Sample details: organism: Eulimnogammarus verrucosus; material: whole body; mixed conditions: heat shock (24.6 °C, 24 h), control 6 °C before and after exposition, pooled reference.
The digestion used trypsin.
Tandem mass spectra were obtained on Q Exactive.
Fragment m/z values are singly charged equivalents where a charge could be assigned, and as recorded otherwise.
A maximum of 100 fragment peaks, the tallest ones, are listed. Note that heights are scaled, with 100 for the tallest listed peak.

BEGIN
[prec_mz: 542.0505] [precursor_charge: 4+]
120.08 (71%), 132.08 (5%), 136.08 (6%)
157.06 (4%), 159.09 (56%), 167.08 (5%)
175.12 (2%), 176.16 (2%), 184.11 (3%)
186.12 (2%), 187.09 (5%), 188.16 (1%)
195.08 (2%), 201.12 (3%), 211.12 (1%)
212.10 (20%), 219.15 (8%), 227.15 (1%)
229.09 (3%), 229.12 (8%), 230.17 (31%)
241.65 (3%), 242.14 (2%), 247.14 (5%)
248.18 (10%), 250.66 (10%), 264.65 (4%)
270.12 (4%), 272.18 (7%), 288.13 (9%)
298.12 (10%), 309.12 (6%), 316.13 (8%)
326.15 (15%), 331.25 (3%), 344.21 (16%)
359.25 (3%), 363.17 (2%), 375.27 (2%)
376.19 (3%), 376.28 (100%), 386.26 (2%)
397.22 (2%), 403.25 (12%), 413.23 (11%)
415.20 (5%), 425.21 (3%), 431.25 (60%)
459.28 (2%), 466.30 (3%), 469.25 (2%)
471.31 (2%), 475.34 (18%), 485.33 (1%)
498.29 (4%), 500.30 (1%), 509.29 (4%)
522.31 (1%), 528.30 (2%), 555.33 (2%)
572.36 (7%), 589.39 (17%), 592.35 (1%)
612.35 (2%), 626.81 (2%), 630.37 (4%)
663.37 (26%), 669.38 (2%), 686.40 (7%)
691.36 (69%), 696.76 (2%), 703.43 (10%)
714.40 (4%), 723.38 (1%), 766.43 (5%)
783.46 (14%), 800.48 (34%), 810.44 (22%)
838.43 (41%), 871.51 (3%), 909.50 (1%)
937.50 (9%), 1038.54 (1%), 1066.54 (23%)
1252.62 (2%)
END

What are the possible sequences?
(+229.16)-NSPYFVEWIPNNVK(+229.16)
Reliability: 99%

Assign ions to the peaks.
| m/z | ion |
|---|---|
| 376.28 | y1 |
| 475.34 | y2 |
| 589.39 | y3 |
| 703.43 | y4 |
| 800.48 | y5 |
| 344.21 | b1 |
| 431.25 | b2 |
| 528.30 | b3 |
| 691.36 | b4 |
| 838.43 | b5 |
| 937.50 | b6 |
| 1066.54 | b7 |
| 1252.62 | b8 |
| 359.25 | y1-NH3 |
| 572.36 | y3-NH3 |
| 686.40 | y4-NH3 |
| 783.46 | y5-NH3 |
| 413.23 | b2-H2O |
| 403.25 | a2 |
| 500.30 | a3 |
| 663.37 | a4 |
| 810.44 | a5 |
| 909.50 | a6 |
| 1038.54 | a7 |
| 184.11 | int. PN-CO |
| 201.12 | int. VE-CO |
| 212.10 | int. PN |
| 219.15 | int. FV-CO |
| 229.09 | int. NN |
| 229.12 | int. VE |
| 247.14 | int. FV |
| 288.13 | int. EW-CO |
| 298.12 | int. EW-H2O |
| 316.13 | int. EW |
| 326.15 | int. PNN |
| 376.19 | int. FVE |
| 415.20 | int. VEW |
| 425.21 | int. PNNV |
| 120.08 | Imm-F |
| 136.08 | Imm-Y |
| 159.09 | Imm-W |
| 230.17 | whole tag |

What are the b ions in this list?
b1, b2, b3, b4, b5, b6, b7 and b8.